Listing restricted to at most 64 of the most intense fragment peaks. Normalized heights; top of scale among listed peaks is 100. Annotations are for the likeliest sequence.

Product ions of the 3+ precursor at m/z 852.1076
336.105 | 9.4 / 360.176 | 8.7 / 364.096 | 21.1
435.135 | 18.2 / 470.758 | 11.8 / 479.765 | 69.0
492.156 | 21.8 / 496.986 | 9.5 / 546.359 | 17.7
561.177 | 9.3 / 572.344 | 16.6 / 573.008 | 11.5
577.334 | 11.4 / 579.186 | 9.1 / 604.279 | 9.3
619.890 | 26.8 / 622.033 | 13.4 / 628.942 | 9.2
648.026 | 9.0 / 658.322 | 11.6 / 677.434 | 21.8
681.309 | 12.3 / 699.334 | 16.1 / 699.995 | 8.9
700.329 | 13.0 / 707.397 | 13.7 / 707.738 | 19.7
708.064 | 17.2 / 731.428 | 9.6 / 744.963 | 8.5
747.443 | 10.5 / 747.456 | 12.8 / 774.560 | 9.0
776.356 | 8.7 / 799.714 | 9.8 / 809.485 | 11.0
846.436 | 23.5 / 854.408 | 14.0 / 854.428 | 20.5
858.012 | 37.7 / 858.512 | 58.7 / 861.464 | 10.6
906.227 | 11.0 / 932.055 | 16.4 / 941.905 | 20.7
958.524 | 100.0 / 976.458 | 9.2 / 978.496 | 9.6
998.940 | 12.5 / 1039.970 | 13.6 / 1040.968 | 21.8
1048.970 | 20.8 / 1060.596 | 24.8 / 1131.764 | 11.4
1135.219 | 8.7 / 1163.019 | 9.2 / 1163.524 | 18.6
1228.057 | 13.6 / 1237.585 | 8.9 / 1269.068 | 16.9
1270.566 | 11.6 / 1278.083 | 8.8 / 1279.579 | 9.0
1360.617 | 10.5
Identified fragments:
336.105 → a3
364.096 → b3
435.135 → b4
492.156 → b5
546.359 → y10(2+)
561.177 → b6-18
579.186 → b6
619.890 → y11(2+)
744.963 → y13(2+)
809.485 → y14(2+)
846.436 → precursor-17(3+)
858.012 → y15(2+)
858.512 → y15(2+)+i
1060.596 → y19(2+)
Assignment: C(+39.99)GYAGSNFPEHIFPALVGRPIIR (low)

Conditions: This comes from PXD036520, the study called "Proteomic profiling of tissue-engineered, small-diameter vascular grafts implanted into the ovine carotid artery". Sample species: Ovis aries. Proteomic profiling of biodegradable small-diameter tissue-engineered vascular grafts explanted from the sheep carotid artery after long-term implantation, to find molecular signatures of graft remodelling or failure. Grafts are compared with intact contralateral carotid arteries from the same animals. Cleaved with trypsin. Spectra from timsTOF Pro.